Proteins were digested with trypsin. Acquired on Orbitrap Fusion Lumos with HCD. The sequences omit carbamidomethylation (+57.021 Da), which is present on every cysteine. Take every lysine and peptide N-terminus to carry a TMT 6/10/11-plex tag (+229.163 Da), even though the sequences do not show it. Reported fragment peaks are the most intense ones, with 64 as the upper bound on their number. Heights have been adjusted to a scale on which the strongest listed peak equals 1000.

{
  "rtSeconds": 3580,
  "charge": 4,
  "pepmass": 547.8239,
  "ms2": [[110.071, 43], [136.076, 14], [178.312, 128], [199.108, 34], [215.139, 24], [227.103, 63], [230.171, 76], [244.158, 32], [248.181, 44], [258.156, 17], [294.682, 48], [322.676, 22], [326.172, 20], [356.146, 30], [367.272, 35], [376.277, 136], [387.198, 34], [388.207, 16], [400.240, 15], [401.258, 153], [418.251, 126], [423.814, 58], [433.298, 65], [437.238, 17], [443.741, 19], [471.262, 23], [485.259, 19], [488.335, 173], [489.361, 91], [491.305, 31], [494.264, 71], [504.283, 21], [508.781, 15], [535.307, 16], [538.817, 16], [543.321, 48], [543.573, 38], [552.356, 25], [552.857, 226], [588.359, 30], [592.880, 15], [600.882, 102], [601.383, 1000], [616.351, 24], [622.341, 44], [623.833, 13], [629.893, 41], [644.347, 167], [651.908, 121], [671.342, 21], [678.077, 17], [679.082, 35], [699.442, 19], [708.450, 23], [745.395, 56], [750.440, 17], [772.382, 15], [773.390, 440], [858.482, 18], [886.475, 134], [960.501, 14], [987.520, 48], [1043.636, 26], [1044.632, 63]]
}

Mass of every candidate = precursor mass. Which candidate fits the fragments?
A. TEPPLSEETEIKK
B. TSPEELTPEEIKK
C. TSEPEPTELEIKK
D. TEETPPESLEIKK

TSPEELTPEEIKK, labeled B. Matching the b and y ions to the spectrum gives 4 for A, 14 for B, 8 for C and 4 for D.

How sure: very strong
Peak labels: 601.383 (y6++), 773.390 (b5), 552.857 (y5++), 488.335 (y4++), 644.347 (b4), 401.258 (y6+++), 376.277 (y1), 886.475 (b6), 418.251 (b2), 651.908 (y7++), 230.171 (cleaved tag), 227.103 (PE internal), 423.814 (y3++), 745.395 (a5), 987.520 (b7), 543.321 (parent-H2O++++), 543.573 (parent-NH3++++), 367.272 (y2++), 199.108 (TP internal), 356.146 (PEE internal), 616.351 (a4), 215.139 (LT internal), 708.450 (y8++), 699.442 (y8-H2O++), 858.482 (a6), 400.240 (b2-H2O)